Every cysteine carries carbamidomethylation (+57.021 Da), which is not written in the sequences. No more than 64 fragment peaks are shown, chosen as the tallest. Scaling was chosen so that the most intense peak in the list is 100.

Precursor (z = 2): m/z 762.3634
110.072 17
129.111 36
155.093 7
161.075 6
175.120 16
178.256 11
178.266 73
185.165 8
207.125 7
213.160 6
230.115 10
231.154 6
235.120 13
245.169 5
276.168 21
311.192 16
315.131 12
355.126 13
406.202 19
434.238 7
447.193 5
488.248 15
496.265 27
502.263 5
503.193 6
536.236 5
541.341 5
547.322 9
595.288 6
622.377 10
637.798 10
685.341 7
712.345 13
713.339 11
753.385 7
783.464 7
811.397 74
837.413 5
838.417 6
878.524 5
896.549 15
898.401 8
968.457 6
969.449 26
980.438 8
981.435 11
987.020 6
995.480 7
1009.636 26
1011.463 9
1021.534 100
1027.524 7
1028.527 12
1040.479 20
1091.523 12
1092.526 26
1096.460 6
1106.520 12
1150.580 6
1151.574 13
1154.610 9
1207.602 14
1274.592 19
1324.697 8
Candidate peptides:
1) GMQGEPLPPEPDTR (confidence 99%)
Modifications: none; Molecular formula: C64H102N18O23S; Calculated mass: 1522.7086 Da; Mass error: +2.4 ppm; Explained intensity: 34%; Bond coverage: 7 of 13; From protein: Poly(3-hydroxyalkanoate) polymerase subunit PhaC (phaC, Q52728); Protein's organism: Rhizobium etli; Stretches of unproven order: G1-Q3, P6-L7, P8-E10, P11-D12
Annotation: 161.075 a2 | 175.120 y1 | 276.168 y2 | 315.131 QGE internal | 406.202 y7++ | 488.248 y4 | 502.263 y9-H2O++ | 503.193 b5 | 536.236 PPEPD internal | 685.341 a7 | 713.339 b7 | 811.397 y7 | 1021.534 y9 | 1150.580 y10 | 1207.602 y11

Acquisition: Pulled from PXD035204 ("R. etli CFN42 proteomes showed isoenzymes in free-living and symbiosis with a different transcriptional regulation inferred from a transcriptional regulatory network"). Sample species: Rhizobium etli CFN 42. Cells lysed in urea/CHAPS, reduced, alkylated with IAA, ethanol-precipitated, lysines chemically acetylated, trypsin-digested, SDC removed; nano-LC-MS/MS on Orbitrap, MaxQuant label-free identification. Experimental condition: strain: CFN42; material: bacteroids from root nodules; setting: symbiosis with Phaseolus vulgaris; time: 18 days post-inoculation. Digestion protease: trypsin. Fragment spectra were generated by HCD and measured on LTQ.